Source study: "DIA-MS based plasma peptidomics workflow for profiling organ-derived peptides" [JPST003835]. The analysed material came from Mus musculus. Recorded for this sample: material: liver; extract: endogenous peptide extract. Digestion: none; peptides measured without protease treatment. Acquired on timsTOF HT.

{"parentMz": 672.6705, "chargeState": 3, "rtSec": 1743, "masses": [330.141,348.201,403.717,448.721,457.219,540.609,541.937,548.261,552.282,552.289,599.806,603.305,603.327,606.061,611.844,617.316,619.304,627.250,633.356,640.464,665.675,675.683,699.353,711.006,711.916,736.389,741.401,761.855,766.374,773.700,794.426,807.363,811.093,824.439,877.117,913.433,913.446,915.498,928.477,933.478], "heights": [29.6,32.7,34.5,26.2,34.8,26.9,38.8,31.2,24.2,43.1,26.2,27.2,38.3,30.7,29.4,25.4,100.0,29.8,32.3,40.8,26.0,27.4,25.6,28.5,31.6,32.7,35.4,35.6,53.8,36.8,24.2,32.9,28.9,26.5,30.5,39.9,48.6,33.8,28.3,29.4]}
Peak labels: b4+ 330.141, y8++ 457.219, y5+ 548.261, b11++ 552.282, y6+ 619.304, b13++ 699.353, b8+ 741.401, y7+ 766.374, y8+ 913.446, b18-H2O++ 933.478
Proposed sequence: GSGQARALQYAFFAEKSAN
Conf.: probable
Theoretical neutral mass: 2014.9861 Da
Error: +1.8 ppm
Backbone bonds with an ion: 6 of 18
Protein: Peroxisomal bifunctional enzyme (Ehhadh, Q9DBM2)
Residues: 259-277